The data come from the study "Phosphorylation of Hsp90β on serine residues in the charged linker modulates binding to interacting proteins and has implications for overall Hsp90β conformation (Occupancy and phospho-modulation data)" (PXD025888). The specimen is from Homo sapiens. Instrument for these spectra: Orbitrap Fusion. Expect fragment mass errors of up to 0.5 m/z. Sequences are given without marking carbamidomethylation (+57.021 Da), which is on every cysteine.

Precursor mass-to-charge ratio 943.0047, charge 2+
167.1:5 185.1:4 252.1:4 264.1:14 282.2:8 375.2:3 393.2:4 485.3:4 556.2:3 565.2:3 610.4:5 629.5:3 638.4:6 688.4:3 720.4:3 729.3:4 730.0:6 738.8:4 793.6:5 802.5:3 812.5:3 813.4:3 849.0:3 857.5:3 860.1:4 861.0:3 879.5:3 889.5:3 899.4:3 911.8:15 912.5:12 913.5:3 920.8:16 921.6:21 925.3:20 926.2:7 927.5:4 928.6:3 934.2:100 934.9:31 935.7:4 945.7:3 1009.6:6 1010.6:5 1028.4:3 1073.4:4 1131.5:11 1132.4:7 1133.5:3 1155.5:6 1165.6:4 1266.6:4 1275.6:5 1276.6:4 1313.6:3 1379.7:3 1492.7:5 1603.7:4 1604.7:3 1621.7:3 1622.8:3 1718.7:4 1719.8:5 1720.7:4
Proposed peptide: R(+10.01)PELLTHSTTEVTQPR(+10.01)
Certainty: high, 99%
Modified residues: a heavy SILAC label on R1 and a heavy SILAC label on R16; Theoretical neutral mass: 1883.9968 Da; Mass error: -1.0 ppm; Intensity explained: 42%; Bond coverage: 10 of 15; Residues the ladder does not order: S8-E11, V12-Q14
Matched peaks:
- 167.1: y1-H2O
- 185.1: y1
- 264.1: b2
- 282.2: y2
- 375.2: b3-H2O
- 610.4: y5
- 720.4: b6
- 857.5: b7
- 860.1: y15++
- 927.5: b8-NH3
- 934.2: precursor-H2O++
- 1165.6: y10
- 1266.6: y11
- 1275.6: b11
- 1276.6: b11 iso1
- 1379.7: y12
- 1492.7: y13
- 1621.7: y14
- 1622.8: y14 iso1
- 1718.7: y15
- 1719.8: y15 iso1